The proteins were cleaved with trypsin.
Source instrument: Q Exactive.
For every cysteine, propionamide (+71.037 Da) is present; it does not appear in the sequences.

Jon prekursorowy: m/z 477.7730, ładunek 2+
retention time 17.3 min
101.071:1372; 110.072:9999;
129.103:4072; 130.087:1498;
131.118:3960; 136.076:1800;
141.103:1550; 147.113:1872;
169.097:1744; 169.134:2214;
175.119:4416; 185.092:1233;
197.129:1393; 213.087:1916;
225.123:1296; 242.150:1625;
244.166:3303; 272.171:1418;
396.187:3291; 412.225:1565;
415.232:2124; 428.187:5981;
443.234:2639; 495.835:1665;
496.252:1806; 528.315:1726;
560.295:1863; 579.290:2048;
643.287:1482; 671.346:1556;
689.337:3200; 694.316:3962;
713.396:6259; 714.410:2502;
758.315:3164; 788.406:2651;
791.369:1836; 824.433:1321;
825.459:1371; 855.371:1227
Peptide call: LQGQLGNPK, probability 0.99
PTMs: none | Molecular formula: C41H71N13O13 | Matched intensity: 26% | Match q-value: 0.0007 | Precursor neutral mass: 953.531 Da | Specificity: one end was not made by the enzyme
Fragment ions: imm. Q (101.071) | y1-H2O (129.103) | y1-NH3 (130.087) | y1 (147.113) | b2-NH3 (225.123) | b2 (242.150) | y2 (244.166) | y4 (415.232) | y5 (528.315) | y7 (713.396) | y8-NH3 (824.433)